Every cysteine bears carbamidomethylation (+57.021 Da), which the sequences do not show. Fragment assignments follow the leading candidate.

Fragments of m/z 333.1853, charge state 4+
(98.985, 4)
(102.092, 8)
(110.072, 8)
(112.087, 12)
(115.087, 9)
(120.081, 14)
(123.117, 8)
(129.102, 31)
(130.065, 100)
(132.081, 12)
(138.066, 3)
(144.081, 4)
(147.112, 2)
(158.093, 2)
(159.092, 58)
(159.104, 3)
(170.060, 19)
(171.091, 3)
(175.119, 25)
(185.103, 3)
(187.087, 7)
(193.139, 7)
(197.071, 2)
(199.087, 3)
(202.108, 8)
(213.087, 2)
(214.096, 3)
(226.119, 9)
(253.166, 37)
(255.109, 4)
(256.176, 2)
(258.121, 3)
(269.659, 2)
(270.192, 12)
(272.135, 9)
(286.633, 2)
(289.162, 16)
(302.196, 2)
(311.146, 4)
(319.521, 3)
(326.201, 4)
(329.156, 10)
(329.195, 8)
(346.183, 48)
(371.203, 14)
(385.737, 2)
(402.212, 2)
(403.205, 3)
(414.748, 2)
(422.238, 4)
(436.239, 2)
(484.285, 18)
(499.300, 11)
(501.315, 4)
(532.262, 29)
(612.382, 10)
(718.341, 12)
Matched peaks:
- y(1) +R, 175.119
- y(2) +N, 289.162
- y(3) +G, 346.183
- y(4) +W, 532.262
- y(5) +W, 718.341
- b(2) +LR, 270.192
- b(4) +VD, 484.285
- b(5) +K, 612.382
- y(1)-NH3, 158.093
- y(2)-NH3, 272.135
- y(3)-NH3, 329.156
- y(4)-NH3²⁺, 258.121
- b(2)-NH3, 253.166
- internal RV, 256.176
- internal RVD, 371.203
- internal RVDK, 499.300
- immonium R-NH3, 112.087
- immonium W, 159.092
Best match: LRVDKWWGNR
Match confidence: 99%
PTMs: none
Elemental formula: C61H92N20O14
Calculated mass: 1328.7102 Da
Precursor mass error: +1.4 ppm
Share of listed intensity explained: 51%
Bond coverage: 7 of 9
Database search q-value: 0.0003
Source protein: Large ribosomal subunit protein uL6 (RPL9, P32969)
Taxon: Homo sapiens

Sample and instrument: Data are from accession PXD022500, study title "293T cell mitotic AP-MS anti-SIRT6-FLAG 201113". The sample was prepared from Homo sapiens. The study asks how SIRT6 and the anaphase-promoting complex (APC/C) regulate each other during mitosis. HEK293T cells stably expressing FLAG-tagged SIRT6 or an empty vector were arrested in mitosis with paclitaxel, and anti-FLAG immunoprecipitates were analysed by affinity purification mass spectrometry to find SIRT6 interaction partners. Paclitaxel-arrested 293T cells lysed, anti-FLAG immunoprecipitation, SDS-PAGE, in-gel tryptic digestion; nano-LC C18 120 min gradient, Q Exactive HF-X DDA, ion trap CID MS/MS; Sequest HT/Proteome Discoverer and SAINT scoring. The sample: strain: HEK293T; material: cells; treatment: paclitaxel (mitotic arrest); time: mitosis; medium: DMEM with 10% fetal bovine serum; extract: anti-FLAG immunoprecipitation, in-gel digest. Proteins were cut into peptides with trypsin. How were the ions fragmented? By HCD.